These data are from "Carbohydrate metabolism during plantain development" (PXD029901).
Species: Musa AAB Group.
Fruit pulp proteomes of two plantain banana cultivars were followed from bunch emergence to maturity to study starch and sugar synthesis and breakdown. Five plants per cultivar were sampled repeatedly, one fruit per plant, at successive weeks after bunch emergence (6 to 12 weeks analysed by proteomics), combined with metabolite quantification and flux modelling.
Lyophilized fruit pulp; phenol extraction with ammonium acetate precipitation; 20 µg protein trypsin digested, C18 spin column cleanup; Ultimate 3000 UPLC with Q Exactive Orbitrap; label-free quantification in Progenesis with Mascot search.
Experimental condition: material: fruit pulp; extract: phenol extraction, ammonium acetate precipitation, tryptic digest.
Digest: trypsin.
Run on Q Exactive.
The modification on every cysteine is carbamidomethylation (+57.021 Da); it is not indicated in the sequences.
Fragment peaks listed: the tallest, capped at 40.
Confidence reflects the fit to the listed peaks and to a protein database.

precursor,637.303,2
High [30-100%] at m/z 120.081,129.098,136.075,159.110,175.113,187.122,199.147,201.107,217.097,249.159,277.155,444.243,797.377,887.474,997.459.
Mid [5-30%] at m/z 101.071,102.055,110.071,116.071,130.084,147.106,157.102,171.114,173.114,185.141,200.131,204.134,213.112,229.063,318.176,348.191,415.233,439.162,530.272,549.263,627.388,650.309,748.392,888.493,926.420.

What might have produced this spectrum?
1. YLAEFTTGSER (prob. 90%)

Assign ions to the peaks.
102.055 -> Imm-E, 120.081 -> Imm-F, 136.075 -> Imm-Y, 249.159 -> a2, 277.155 -> b2, 348.191 -> b3, 549.263 -> y5, 650.309 -> y6, 797.377 -> y7, 926.420 -> y8, 997.459 -> y9